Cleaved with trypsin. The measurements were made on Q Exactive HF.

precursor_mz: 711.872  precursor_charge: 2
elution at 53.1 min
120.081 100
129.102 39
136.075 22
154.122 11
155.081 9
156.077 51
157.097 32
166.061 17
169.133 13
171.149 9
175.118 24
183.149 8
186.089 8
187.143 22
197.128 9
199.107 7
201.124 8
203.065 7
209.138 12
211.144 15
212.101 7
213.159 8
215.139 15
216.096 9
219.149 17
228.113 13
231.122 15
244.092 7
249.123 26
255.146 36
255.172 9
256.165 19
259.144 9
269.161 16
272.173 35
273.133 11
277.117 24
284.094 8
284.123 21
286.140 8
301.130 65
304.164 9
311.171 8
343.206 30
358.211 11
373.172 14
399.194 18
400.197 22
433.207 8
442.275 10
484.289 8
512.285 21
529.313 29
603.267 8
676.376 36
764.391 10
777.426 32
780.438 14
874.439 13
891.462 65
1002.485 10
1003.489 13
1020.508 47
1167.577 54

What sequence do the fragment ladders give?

Precursor at m/z 711.872 and 2+, hence neutral mass 1421.729 Da.

y series, reading in from the C-terminus, initial value water plus a proton (19.018):
y1 175.118: +156.100 = R
y2 272.173: +97.055 = P
y3 343.206: +71.033 = A
y4 442.275: +99.069 = V
y5 529.313: +87.038 = S
y6 676.376: +147.063 = F
y7 777.426: +101.050 = T
y8 891.462: +114.036 = N
y9 1020.508: +129.046 = E
y10 1167.577: +147.069 = F
Last y -> MH+ (whole peptide): 255.16 = a gap, perhaps R + V

The b ladder begins at 1.007 (a proton) and is read from the N-terminus:
b ion 157.097: +156.090 = a gap, perhaps R, or G + V
b ion 256.165: +99.068 = V

Reading, N- to C-terminus: [gap 156.090]VFENTFSVAPR (unresolved stretches are given as masses).

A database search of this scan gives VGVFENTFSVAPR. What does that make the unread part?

- VG: calculated 156.090, observed 156.090
Its calculated mass is 1421.730 Da, and the precursor gives 1421.729.

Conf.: firm, 99%
Matched peaks:
120.081: immonium F
891.462: y8
1167.577: y10
1020.508: y9
129.102: a2
255.146: y2-NH3
676.376: y6
272.173: y2
157.097: b2
777.426: y7
343.206: y3
529.313: y5
249.123: internal TF
175.118: y1
277.117: internal FE
512.285: y5-NH3
256.165: b3
1003.489: y9-NH3
874.439: y8-NH3
1002.485: y9-H2O
442.275: y4
304.164: internal GVF
216.096: internal NT
433.207: internal GVFE
244.092: internal EN